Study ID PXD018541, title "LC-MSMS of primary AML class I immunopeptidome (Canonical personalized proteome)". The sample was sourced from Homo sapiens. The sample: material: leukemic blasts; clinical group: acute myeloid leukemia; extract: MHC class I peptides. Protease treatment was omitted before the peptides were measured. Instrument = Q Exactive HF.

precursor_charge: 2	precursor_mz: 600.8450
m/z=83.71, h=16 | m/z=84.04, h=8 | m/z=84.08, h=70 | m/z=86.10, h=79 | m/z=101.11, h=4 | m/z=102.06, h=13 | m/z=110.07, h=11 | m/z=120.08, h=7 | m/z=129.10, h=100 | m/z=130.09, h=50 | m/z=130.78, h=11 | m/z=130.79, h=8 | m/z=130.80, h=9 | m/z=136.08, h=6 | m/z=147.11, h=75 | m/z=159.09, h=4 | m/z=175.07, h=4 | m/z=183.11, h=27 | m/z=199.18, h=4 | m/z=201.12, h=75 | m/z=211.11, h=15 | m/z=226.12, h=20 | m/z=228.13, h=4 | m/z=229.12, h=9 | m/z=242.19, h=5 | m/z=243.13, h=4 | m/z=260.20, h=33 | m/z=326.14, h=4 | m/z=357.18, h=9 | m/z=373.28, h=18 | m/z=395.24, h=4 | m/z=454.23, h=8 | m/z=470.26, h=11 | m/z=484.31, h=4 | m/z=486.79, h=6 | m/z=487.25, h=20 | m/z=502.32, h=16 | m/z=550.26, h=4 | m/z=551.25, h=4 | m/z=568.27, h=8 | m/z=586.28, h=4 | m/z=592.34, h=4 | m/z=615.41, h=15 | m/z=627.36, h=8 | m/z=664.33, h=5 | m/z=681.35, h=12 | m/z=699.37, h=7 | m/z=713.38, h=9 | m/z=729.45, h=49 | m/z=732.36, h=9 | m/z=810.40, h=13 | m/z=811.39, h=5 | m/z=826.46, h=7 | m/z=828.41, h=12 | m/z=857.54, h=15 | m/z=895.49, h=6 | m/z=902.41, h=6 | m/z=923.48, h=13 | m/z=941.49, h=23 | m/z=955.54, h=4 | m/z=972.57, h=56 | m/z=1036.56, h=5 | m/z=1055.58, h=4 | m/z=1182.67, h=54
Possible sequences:
  EVDKNIELLK: 0.99
Modifications: none | Chemical formula: C53H93N13O18 | Calculated mass: 1199.6762 Da | Share of listed intensity explained: 76% | Bond coverage: 8 of 9 | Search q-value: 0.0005 | Protein match: Tumor susceptibility gene 101 protein (TSG101, Q99816) | Protein positions: 283-292 | Taxon: Homo sapiens | Residues whose order the peaks leave open: E1-V2
Peak labels: 84.04 E-H2O immonium | 84.08 K-NH3 immonium | 86.10 L/I immonium | 101.11 K immonium | 102.06 a1 | 129.10 y1-H2O | 130.09 y1-NH3 | 147.11 y1 | 201.12 a2 | 211.11 b2-H2O | 228.13 int. NI | 229.12 b2 | 242.19 y2-H2O | 243.13 int. IE | 260.20 y2 | 326.14 b3-H2O | 357.18 int. NIE | 373.28 y3 | 454.23 b4-H2O | 470.26 int. NIEL | 484.31 y4-H2O | 486.79 y8²⁺ | 502.32 y4 | 568.27 b5-H2O | 586.28 b5 | 615.41 y5 | 681.35 b6-H2O | 699.37 b6 | 729.45 y6 | 810.40 b7-H2O | 828.41 b7 | 857.54 y7 | 923.48 b8-H2O | 941.49 b8 | 955.54 y8-NH3 | 972.57 y8 | 1036.56 b9-H2O